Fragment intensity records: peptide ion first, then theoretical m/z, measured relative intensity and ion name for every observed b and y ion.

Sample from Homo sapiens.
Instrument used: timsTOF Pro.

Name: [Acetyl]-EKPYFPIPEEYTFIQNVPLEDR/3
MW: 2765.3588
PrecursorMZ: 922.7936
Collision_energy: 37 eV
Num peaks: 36
290.1459 14 y2
300.1554 15 b2
315.1663 26 y5²⁺
402.7000 17 b6²⁺
419.1885 8 y3
485.7513 28 y8²⁺
532.2725 14 y4
542.2933 17 y9²⁺
560.2715 12 b4
572.2897 17 b9²⁺
615.8275 18 y10²⁺
629.3253 100 y5
636.8110 17 b10²⁺
666.3513 16 y11²⁺
707.3399 15 b5
718.3427 17 b11²⁺
728.3937 50 y6
768.8665 15 b12²⁺
804.3926 11 b6
842.4007 18 b13²⁺
842.4366 36 y7
898.9427 20 b14²⁺
917.4767 27 b7
925.4520 22 y15²⁺
962.9720 14 b15²⁺
970.4952 48 y8
1019.9935 12 b16²⁺
1030.5204 13 y17²⁺
1069.5277 21 b17²⁺
1083.5793 34 y9
1104.0546 16 y18²⁺
1143.5721 9 b9
1230.6477 9 y10
1234.1127 26 y20²⁺
1272.6146 7 b10
1683.7941 7 b13

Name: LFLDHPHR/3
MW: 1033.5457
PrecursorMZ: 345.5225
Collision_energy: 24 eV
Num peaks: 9
273.6484 25 y4²⁺
312.1779 30 y2
387.7039 17 y6²⁺
409.2306 100 y3
461.2381 34 y7²⁺
546.2896 51 y4
626.3297 20 b5
661.3165 26 y5
774.4006 16 y6

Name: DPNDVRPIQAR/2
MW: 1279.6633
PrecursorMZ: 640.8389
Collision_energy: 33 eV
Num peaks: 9
246.1561 47 y2
327.1299 57 b3
374.2146 54 y3
442.1569 49 b4
584.3515 100 y5
697.3264 50 b6
794.3792 53 b7
907.4632 29 b8
1106.5588 24 b10

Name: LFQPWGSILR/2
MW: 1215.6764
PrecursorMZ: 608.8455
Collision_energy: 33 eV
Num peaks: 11
261.1598 12 b2
288.2030 28 y2
389.2183 9 b3
401.2871 11 y3
486.2711 19 b4
488.3191 15 y4
545.3406 36 y5
731.4199 36 y6
828.4727 100 y7
956.5312 20 y8
1103.5996 18 y9

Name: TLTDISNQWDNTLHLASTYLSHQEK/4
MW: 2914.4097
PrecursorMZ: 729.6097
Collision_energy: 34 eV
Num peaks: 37
215.1390 69 b2
314.6561 61 y5²⁺
316.1867 58 b3
371.1981 39 y6²⁺
404.2140 41 y3
431.2137 49 b4
503.2536 32 y8²⁺
541.2729 75 y4
544.2977 45 b5
546.7697 47 y9²⁺
582.2882 42 y10²⁺
628.3049 100 y5
631.3297 26 b6
638.8303 36 y11²⁺
707.3597 55 y12²⁺
741.3890 36 y6
745.3727 16 b7
763.9017 32 y13²⁺
814.4255 54 y14²⁺
871.4470 49 y15²⁺
873.4312 32 b8
876.9312 40 b15²⁺
904.4523 40 y7
928.9605 36 y16²⁺
1005.5000 27 y8
1022.0002 66 y17²⁺
1086.0294 11 y18²⁺
1092.5320 8 y9
1143.0509 34 y19²⁺
1144.5634 21 b20²⁺
1163.5691 31 y10
1186.5669 69 y20²⁺
1188.0793 43 b21²⁺
1243.1090 41 y21²⁺
1276.6532 18 y11
1288.5804 7 b11
1413.7122 32 y12

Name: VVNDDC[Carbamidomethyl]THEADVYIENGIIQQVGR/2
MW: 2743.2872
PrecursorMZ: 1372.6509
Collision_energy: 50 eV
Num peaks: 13
232.1404 100 y2
331.2088 42 y3
587.3260 58 y5
700.4100 24 y6
804.3193 52 b7
941.3782 87 b8
1070.4208 61 b9
1113.6011 34 y10
1141.4579 11 b10
1226.6852 64 y11
1355.5532 65 b12
1389.7485 11 y12
1631.7006 26 b14

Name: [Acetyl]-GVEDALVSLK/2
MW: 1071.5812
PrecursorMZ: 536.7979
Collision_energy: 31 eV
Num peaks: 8
260.1969 96 y2
347.2289 100 y3
514.2144 75 b5
559.3813 72 y5
627.2985 8 b6
726.3668 75 b7
813.3989 33 b8
926.4829 19 b9